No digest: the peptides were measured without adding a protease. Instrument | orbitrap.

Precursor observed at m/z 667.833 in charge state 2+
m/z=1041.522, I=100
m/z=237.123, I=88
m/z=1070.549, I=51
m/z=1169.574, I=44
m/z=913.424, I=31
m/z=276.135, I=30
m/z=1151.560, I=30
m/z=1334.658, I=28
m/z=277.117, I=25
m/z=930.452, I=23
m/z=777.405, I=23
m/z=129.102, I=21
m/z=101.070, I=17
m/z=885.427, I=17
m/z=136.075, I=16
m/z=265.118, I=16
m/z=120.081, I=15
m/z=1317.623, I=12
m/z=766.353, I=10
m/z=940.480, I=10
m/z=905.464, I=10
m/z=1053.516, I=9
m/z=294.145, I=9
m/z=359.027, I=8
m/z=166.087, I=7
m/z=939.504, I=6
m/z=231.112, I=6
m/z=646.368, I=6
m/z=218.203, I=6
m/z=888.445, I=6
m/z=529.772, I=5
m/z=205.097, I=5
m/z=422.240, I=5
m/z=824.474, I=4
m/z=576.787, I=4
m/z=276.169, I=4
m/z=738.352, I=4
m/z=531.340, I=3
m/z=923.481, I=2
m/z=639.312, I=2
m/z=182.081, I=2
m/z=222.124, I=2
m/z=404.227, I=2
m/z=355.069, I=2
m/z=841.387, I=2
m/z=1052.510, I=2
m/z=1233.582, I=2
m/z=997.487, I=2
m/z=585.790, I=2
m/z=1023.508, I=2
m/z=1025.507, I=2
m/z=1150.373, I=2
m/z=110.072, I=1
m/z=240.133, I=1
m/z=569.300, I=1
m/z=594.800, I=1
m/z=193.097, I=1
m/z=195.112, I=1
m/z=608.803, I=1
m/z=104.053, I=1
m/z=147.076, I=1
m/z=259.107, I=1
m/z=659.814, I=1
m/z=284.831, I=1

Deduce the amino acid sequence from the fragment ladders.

Neutral precursor mass: 1333.651 Da, from m/z 667.833 at charge 2+.

y fragments, read from the C-terminus, starting with one water and one proton (19.018):
y1 166.087: +147.069 = F
y2 294.145: +128.058 = Q
y3 422.240: +128.095 = K
y4 569.300: +147.060 = F
y6 824.474: +255.174 = a gap that fits R + V (order open)
y7 939.504: +115.030 = D
y8 1070.549: +131.045 = M
The gap from the last y ion to the whole peptide (MH+) is 264.11, which corresponds to a gap that fits T + Y (order open)

Stepping through the b ions from the N-terminus, beginning from a proton (1.007):
b2 265.118: +264.111 = a gap that fits T + Y (order open)
b 766.353: +501.235 = an open gap
b 913.424: +147.071 = F
b 1041.522: +128.098 = K
b 1169.574: +128.052 = Q
From the last b ion to the whole peptide (MH+, less water): 147.07 = F

Sequence with mass gaps: [gap 264.111]MD[gap 255.174]FKQF.

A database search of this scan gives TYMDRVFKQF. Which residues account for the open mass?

TY weighs 264.111, for the gap of 264.111.
RV weighs 255.170, for the gap of 255.174.
Its calculated mass is 1333.649 Da, and the precursor gives 1333.651.

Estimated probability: 0.99
Interpreted peaks: imm. Q (101.070), imm. M (104.053), imm. F (120.081), imm. Y (136.075), y1 (166.087), a2 (237.123), b2 (265.118), y2-H2O (276.135), int(FK) (276.169), y2-NH3 (277.117), y2 (294.145), y6-NH3²⁺ (404.227), y3 (422.240), int(RVFK) (531.340), y4 (569.300), b9-NH3²⁺ (576.787), y9-NH3²⁺ (608.803), b6 (766.353), y6 (824.474), a7 (885.427), b7 (913.424), y7 (939.504), b8-H2O (1023.508), b8 (1041.522), y8-NH3 (1053.516), y8 (1070.549), b9-H2O (1151.560), b9 (1169.574), precursor (1334.658)